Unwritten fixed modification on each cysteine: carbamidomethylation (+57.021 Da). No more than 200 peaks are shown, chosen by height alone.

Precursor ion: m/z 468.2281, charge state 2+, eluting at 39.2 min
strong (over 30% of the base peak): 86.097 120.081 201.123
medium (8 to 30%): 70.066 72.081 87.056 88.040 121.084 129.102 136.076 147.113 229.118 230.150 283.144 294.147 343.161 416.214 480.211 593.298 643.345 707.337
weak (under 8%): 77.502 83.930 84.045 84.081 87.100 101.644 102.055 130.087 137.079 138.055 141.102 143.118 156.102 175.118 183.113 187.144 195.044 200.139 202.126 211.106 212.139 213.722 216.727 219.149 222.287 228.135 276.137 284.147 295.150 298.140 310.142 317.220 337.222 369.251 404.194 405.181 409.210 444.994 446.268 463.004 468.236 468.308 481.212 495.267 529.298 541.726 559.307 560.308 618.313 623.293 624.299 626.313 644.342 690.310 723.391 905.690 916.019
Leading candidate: DLNLGEM(ox)K
Confidence: 99%
Formula: C38H66N10O15S | Precursor mass error: -1.4 ppm | Matched intensity: 58% | Backbone bonds with an ion: 5 of 7 | Protein's organism: Homo sapiens | Residues the ladder does not order: D1-L2, G5-E6
Fragment assignments:
y1 147.113
y2 294.147
y4 480.211
y5 593.298
y6 707.337
b2 229.118
b3 343.161
y1-18 129.102
y1-17 130.087
y2-64 230.150
y2-18 276.137
y3-18 405.181
y4-64 416.214
y5-64 529.298
y6-17 690.310
b2-18 211.106
a1 88.040
a2 201.123
LN-28 internal 200.139
LN internal 228.135
imm E-18 84.045
imm K-17 84.081
imm L/I 86.097
imm N 87.056
imm E 102.055
imm L/I 13C 87.100
a2 13C 202.126
y2 13C 295.150
y4 13C 481.212

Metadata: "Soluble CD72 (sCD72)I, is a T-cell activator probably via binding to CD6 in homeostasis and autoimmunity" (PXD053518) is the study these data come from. Source organism: Homo sapiens. The study looks for the receptor of soluble CD72 on activated human CD4+ T cells. V5-tagged sCD72 was cross-linked to activated CD4+ T cells from healthy donors, pulled down with anti-V5 beads, and compared with a control pull-down by in-gel digestion and LC-MS/MS. Recorded for this sample: material: activated CD4+ T cells; clinical group: healthy; extract: anti-V5 immunoprecipitation, in-gel tryptic digest. Protein digestion was performed with trypsin. Instrument = Q Exactive HF; fragmentation = HCD.